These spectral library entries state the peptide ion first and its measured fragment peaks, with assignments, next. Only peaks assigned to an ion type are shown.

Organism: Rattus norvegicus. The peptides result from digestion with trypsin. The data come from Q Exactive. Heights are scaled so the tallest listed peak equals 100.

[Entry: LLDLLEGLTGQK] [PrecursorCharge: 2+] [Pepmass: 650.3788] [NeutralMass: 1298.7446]
# Product m/z	abundance [%]	assignment
201.122	100.0	LD-CO internal
199.180	92.0	a2+
342.203	85.4	b3+
1073.569	60.6	y10+
732.388	48.5	y7+
227.174	40.9	b2+
845.482	37.8	y8+
603.346	37.1	y6+
229.119	35.6	LD internal
433.243	26.3	y4+
147.113	23.6	y1+
537.303	21.2	y10++
332.194	19.5	y3+
129.103	18.7	y1-H2O+
215.140	14.7	LT internal
130.087	13.2	y1-NH3+
427.290	12.4	a4+
958.548	11.6	y9+
714.375	10.5	y7-H2O+
455.283	9.8	b4+
P(correct): 0.99

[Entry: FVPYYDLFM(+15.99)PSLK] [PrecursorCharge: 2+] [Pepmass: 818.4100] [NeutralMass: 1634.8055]
# Product m/z	abundance [%]	assignment
120.080	100.0	F immonium
444.279	82.1	y4+
219.149	64.2	a2+
136.075	61.6	Y immonium
1129.567	55.3	y9+
966.504	30.1	y8+
738.385	25.6	y6+
147.113	23.5	y1+
129.103	22.5	y1-H2O+
591.315	20.5	y5+
1292.636	19.2	y10+
851.465	18.5	y7+
1228.629	17.9	y10-CH4SO+
247.145	13.4	b2+
1389.669	12.9	y11+
P(correct): 0.99

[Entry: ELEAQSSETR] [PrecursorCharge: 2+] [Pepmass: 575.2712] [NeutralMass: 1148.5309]
# Product m/z	abundance [%]	assignment
215.138	100.0	a2+
579.272	98.2	y5+
778.364	76.4	y7+
907.411	60.2	y8+
707.339	50.7	y6+
225.121	39.7	b2-H2O+
354.162	37.2	b3-H2O+
276.168	35.6	y2+
243.135	27.1	b2+
492.245	26.6	y4+
690.305	23.4	y6-NH3+
175.118	17.8	y1+
201.086	14.7	EA internal
183.076	12.5	EA-H2O internal
200.103	10.5	AQ internal
889.403	9.6	y8-H2O+
689.323	8.7	y6-H2O+
372.179	8.5	b3+
425.201	8.4	b4-H2O+
405.206	8.0	y3+
P(correct): 0.99

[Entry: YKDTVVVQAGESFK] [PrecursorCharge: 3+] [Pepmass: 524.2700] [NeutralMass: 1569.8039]
# Product m/z	abundance [%]	assignment
120.081	100.0	F immonium
638.316	92.8	y6+
129.103	75.5	y1-H2O+
749.353	64.5	y7-NH3+
147.113	62.5	y1+
567.271	56.3	y5+
136.075	55.8	Y immonium
706.381	54.4	b6+
607.303	50.4	b5+
381.210	45.7	y3+
766.381	37.1	y7+
130.087	35.4	y1-NH3+
294.182	32.4	y2+
201.123	28.8	TV internal
865.443	26.5	y8+
639.311	25.5	b12++
173.129	23.0	TV-CO internal
531.289	22.1	b10++
589.300	20.6	b5-H2O+
549.277	19.1	y5-H2O+
228.133	18.8	VQ internal
292.167	17.1	b2+
688.373	17.1	b6-H2O+
415.219	16.2	DTVV internal
P(correct): 0.90